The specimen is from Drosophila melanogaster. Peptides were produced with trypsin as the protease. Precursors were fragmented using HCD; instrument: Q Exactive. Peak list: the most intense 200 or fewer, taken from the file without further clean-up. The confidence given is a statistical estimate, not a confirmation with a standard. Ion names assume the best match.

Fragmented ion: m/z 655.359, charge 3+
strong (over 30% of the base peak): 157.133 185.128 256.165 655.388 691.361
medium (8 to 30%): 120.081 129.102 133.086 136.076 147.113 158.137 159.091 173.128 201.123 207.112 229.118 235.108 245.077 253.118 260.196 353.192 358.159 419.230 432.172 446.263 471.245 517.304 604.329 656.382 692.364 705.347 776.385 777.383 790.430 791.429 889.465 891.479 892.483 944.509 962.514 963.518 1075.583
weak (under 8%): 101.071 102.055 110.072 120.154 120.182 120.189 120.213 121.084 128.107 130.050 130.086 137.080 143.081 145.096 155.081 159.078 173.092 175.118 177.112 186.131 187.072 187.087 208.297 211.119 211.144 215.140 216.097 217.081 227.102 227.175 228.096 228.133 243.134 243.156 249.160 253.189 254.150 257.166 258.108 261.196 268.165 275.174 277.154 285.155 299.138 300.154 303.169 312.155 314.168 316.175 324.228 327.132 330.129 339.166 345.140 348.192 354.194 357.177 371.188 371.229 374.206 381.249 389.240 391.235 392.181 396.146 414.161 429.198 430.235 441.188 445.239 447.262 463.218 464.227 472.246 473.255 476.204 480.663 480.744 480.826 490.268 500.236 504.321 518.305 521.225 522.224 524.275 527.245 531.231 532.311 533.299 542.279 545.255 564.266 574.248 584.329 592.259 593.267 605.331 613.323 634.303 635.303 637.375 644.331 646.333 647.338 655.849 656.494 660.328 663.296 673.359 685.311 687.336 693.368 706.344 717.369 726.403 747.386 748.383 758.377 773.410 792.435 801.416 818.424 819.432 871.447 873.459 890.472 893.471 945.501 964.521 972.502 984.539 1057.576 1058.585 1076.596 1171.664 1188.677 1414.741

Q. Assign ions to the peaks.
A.
147.11  y1 +K
260.20  y2 +I
389.24  y3 +E
446.26  y4 +G
604.33  y6 +SA
691.36  y7 +S
790.43  y8 +V
891.48  y9 +T
962.51  y10 +A
1188.68  y12 +LL
185.13  b2 +AI
256.17  b3 +A
419.23  b4 +Y
532.31  b5 +L
647.34  b6 +N[+0.9840]
776.39  b7 +E
889.47  b8 +L
129.10  y1-H2O
130.09  y1-NH3
371.23  y3-H2O
873.46  y9-H2O
944.51  y10-H2O
1057.58  y11-H2O
1171.66  y12-NH3
1414.74  y14-H2O
758.38  b7-H2O
871.45  b8-H2O
984.54  b9-H2O
157.13  a2
391.24  a4
504.32  a5
748.38  a7
145.10  internal AT-CO
155.08  internal AT-H2O
159.08  internal SA
173.09  internal AT
173.13  internal TV-CO
187.07  internal GE
201.12  internal TV
207.11  internal AY-CO
215.14  internal EL-CO
216.10  internal SAG
217.08  internal N[+0.9840]E-CO
227.18  internal LL
229.12  internal LN[+0.9840]
235.11  internal AY
243.13  internal EL
245.08  internal N[+0.9840]E
249.16  internal YL-CO
258.11  internal AGE
277.15  internal YL
300.15  internal GEI
345.14  internal SAGE
348.19  internal IAY
358.16  internal LN[+0.9840]E
392.18  internal YLN[+0.9840]
463.22  internal AYLN[+0.9840]
471.25  internal LN[+0.9840]EL
521.23  internal YLN[+0.9840]E
102.06  imm(E)
136.08  imm(Y)
137.08  imm(Y) isotope
158.14  a2 isotope
186.13  b2 isotope
257.17  b3 isotope
447.26  y4 isotope
472.25  internal LN[+0.9840]EL isotope
605.33  y6 isotope
692.36  y7 isotope
693.37  y7 2nd isotope
777.38  b7 isotope
791.43  y8 isotope
792.44  y8 2nd isotope
890.47  b8 isotope
892.48  y9 isotope
963.52  y10 isotope
964.52  y10 2nd isotope
1058.59  y11-H2O isotope

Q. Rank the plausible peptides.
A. AIAYLN[+0.9840]ELLATVSSAGEIK (99%)